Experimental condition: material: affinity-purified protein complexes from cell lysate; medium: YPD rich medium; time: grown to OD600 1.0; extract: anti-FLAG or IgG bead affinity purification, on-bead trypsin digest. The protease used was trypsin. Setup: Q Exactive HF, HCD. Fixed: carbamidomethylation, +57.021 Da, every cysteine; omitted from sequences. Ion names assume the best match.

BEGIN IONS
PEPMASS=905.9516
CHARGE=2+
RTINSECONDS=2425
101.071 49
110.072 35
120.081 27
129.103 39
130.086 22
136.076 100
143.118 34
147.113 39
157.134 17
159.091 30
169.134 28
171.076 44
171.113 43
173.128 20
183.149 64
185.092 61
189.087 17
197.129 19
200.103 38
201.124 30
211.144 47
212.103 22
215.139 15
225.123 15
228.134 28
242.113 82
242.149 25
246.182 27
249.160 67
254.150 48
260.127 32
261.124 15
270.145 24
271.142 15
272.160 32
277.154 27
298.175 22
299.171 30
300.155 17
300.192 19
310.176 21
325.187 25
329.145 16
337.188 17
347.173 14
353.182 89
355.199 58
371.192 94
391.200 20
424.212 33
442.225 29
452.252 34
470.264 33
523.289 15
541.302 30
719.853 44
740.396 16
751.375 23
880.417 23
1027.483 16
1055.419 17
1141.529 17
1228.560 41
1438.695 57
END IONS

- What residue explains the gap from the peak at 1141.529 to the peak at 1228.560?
  A difference of 87.031 is observed; it matches serine (S), residue mass 87.032.

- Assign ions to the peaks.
  y1 +K 147.11
y2 +Y 310.18
y6 751.38
y7 +E 880.42
y8 +F 1027.48
y9 +N 1141.53
y10 +S 1228.56
y12 +PL 1438.70
y12++ 719.85
b2 +GL 171.11
b3 +T 272.16
b5 +TP 470.26
y1-H2O 129.10
y1-NH3 130.09
b3-H2O 254.15
b4-H2O 355.20
b5-H2O 452.25
a2 143.12
int(PLS) 298.18
int(TTP) 300.16
int(EAQ) 329.15
imm(Q) 101.07
imm(F) 120.08
imm(Y) 136.08

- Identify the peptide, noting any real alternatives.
  GLTTPLSNFEAQQNYK, 99%

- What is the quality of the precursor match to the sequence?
  The mass error is -0.6 ppm, as the calculated m/z is 905.9521.

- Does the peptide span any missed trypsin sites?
  It has none.

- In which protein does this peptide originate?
  Isoleucine--tRNA ligase, cytoplasmic (ILS1, P09436), residues 183 to 198.